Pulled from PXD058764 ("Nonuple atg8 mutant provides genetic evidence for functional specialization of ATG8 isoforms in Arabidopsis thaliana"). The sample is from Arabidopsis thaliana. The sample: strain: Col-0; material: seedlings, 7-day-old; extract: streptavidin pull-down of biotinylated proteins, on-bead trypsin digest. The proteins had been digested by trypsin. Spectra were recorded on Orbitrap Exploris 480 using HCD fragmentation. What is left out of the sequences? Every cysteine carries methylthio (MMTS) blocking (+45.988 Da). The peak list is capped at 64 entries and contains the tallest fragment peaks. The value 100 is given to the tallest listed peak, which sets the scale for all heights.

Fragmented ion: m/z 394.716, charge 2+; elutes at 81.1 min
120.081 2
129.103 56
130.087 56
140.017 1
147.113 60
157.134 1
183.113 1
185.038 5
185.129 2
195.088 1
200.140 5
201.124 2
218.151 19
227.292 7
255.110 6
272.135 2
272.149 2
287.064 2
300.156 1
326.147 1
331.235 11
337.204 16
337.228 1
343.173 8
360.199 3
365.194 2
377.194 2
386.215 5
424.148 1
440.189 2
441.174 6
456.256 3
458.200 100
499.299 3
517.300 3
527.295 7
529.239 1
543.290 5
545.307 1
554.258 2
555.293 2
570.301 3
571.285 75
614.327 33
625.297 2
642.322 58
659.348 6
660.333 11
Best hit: DRADLAK
Estimated confidence: confident, 99%
Modifications: none | Monoisotopic mass: 787.4188 Da | Matched intensity: 88% | Observed mass: 787.417 Da | Order not shown by the fragments: none
Ions assigned:
458.200 → b4
571.285 → b5
147.113 → y1
642.322 → b6
129.103 → y1-18
130.087 → y1-17
614.327 → a6
218.151 → y2
337.204 → y6^2+
331.235 → y3
343.173 → b3
441.174 → b4-17
255.110 → b2-17
543.290 → a5
200.140 → y2-18
456.256 → int RADL
517.300 → y5
625.297 → b6-17
201.124 → y2-17
554.258 → b5-17
272.135 → b2
440.189 → b4-18
185.129 → int LA
326.147 → b3-17
157.134 → int LA-28
300.156 → int ADL